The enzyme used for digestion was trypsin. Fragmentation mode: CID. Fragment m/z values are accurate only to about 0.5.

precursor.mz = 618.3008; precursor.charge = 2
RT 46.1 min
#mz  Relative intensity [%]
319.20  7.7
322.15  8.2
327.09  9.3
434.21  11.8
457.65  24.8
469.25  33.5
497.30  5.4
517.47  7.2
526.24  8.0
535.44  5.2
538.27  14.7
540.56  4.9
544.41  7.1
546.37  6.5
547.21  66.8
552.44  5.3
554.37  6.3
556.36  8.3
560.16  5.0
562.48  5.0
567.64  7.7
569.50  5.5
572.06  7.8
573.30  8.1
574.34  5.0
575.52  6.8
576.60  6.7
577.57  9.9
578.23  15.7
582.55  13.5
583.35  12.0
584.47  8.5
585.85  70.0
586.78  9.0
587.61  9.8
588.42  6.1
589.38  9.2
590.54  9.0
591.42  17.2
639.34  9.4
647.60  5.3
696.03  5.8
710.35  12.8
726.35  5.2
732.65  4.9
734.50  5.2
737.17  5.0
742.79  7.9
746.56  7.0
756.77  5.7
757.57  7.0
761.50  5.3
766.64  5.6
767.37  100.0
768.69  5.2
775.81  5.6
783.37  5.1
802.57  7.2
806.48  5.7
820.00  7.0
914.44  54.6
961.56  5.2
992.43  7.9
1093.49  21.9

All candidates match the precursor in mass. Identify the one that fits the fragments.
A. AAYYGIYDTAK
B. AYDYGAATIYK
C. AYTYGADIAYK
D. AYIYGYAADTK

A = AAYYGIYDTAK. Series b and y, matched ions: 11 for A, 1 for B, 4 for C and 3 for D.

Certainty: firm
Annotated peaks: 319.20 [y3] | 434.21 [y4] | 469.25 [b4] | 526.24 [b5] | 538.27 [y9-H2O++] | 547.21 [y9++] | 639.34 [b6] | 710.35 [y6] | 767.37 [y7] | 1093.49 [y9]